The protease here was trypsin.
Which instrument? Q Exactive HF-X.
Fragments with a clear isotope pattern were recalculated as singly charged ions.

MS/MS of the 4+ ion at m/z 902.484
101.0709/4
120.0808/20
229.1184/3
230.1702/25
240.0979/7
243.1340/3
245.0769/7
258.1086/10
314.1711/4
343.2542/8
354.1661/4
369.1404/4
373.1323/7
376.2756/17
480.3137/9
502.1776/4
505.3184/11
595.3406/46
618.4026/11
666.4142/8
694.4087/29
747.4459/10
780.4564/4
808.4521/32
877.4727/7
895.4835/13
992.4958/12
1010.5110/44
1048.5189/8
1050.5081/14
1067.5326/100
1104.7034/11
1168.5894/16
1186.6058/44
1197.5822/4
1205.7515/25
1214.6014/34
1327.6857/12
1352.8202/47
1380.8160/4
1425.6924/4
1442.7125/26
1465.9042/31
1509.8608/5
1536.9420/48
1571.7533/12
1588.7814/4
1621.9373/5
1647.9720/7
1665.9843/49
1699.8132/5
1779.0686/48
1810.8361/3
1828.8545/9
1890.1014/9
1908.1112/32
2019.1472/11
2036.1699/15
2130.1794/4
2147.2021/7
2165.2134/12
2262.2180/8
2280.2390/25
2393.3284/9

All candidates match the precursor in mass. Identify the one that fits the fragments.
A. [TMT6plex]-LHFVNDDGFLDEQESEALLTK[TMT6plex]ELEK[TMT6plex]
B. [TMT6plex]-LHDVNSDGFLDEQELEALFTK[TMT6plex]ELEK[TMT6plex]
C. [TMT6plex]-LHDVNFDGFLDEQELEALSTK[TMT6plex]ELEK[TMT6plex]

The answer is [TMT6plex]-LHDVNSDGFLDEQELEALFTK[TMT6plex]ELEK[TMT6plex], option B. Series b and y, matched ions: 8 for A, 30 for B and 11 for C.

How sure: 99%
Peaks accounted for: imm. Q at 101.0709 | imm. F at 120.0808 | int(LD) at 229.1184 | whole tag at 230.1702 | int(EQ-H2O) at 240.0979 | int(EL) at 243.1340 | int(DE) at 245.0769 | int(EQ) at 258.1086 | int(LEA) at 314.1711 | b1 at 343.2542 | y1 at 376.2756 | b2 at 480.3137 | int(DEQE) at 502.1776 | y2 at 505.3184 | b3 at 595.3406 | y3 at 618.4026 | a4 at 666.4142 | b4 at 694.4087 | y4 at 747.4459 | a5 at 780.4564 | b5 at 808.4521 | b6-H2O at 877.4727 | b6 at 895.4835 | b7-H2O at 992.4958 | b7 at 1010.5110 | b8-NH3 at 1050.5081 | b8 at 1067.5326 | y5 at 1104.7034 | a9 at 1186.6058 | b9-NH3 at 1197.5822 | y6 at 1205.7515 | b9 at 1214.6014 | b10 at 1327.6857 | y7 at 1352.8202 | b11-NH3 at 1425.6924 | b11 at 1442.7125 | y8 at 1465.9042 | y9 at 1536.9420 | b12 at 1571.7533 | y10-H2O at 1647.9720 | y10 at 1665.9843 | b13 at 1699.8132 | y11 at 1779.0686 | b14-H2O at 1810.8361 | b14 at 1828.8545 | y12-H2O at 1890.1014 | y12 at 1908.1112 | y13-NH3 at 2019.1472 | y13 at 2036.1699 | y14-H2O at 2147.2021 | y14 at 2165.2134 | y15-H2O at 2262.2180 | y15 at 2280.2390 | y16 at 2393.3284